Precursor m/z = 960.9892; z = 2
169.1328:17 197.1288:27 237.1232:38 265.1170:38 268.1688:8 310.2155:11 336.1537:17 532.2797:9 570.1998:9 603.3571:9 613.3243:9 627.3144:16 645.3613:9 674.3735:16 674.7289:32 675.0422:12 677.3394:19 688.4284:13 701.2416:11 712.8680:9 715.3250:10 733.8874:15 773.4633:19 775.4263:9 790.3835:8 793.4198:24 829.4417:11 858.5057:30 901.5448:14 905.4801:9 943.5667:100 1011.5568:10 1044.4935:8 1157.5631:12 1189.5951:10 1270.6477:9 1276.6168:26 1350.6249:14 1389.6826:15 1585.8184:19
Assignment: TYAPVISAEKAYHEQLT
Posterior probability: 90%
Not ruled out: none in contention
Modified residues: none
Calculated mass: 1919.9629 Da
Cleavages seen: 7 of 16
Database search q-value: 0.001
Observed mass: 1919.964 Da
Order not shown by the fragments: T1-Y2, P4-V5, A8-A11, H13-T17
Ion assignments: 265.12 b2, 237.12 a2, 1276.62 y11, 793.42 y14++, 1585.82 y14, 336.15 b3, 627.31 y5, 1389.68 y12, 310.22 PVI internal, 1189.60 y10, 645.36 b6, 532.28 b5, 790.38 y6

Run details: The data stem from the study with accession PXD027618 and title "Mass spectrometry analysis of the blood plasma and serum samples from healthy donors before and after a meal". Sample species: Homo sapiens. Experimental condition: material: blood serum; clinical group: healthy; extract: endogenous peptides (below 10 kDa ultrafiltrate, C18 desalted). Digestion: none; peptides measured without protease treatment. The spectra were recorded on Q Exactive HF.